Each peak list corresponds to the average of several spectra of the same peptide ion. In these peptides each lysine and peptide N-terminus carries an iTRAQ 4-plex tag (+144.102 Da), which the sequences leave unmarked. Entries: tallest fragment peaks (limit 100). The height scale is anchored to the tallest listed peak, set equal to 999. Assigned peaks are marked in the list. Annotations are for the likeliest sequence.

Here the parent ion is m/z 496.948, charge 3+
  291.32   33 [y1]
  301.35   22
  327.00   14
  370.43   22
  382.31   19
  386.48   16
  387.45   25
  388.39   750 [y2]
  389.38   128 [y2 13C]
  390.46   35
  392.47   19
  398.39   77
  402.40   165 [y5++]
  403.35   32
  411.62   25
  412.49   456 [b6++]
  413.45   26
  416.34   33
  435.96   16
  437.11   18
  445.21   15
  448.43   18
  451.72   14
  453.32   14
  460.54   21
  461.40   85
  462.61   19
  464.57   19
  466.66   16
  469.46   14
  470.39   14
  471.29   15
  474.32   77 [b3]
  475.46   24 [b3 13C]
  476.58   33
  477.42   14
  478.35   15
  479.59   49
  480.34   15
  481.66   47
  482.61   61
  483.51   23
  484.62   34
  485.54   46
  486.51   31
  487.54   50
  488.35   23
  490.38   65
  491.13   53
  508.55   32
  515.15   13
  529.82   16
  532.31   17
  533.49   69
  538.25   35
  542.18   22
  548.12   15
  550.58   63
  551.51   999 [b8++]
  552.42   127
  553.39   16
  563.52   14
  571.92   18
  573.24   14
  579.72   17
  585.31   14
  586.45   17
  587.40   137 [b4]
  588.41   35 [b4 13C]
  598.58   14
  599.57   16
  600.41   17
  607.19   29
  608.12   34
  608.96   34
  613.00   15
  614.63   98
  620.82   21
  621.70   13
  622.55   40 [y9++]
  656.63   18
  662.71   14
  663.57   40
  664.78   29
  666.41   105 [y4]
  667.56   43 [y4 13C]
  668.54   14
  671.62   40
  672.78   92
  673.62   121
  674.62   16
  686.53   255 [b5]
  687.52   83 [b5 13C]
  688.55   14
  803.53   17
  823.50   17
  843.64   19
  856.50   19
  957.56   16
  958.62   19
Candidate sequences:
- TVEIVHYDPK (prob. 99%)
Chemical formula: C63[13C]6H109N15[15N]2O19 | Calculated mass: 1487.8228 Da | Share of listed intensity explained: 57% | Backbone bonds with an ion: 7 of 9 | Protein: Chloroplast stem-loop binding protein of 41 kDa a, chloroplastic (CSP41A, Q9LYA9) | Protein positions: 322-331 | Organism: Arabidopsis thaliana | Order not shown by the fragments: V2-E3, Y7-D8

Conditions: Sample origin: Arabidopsis thaliana. The experiment used CID for fragmentation. The fragment scans are low resolution (about ±0.5 m/z).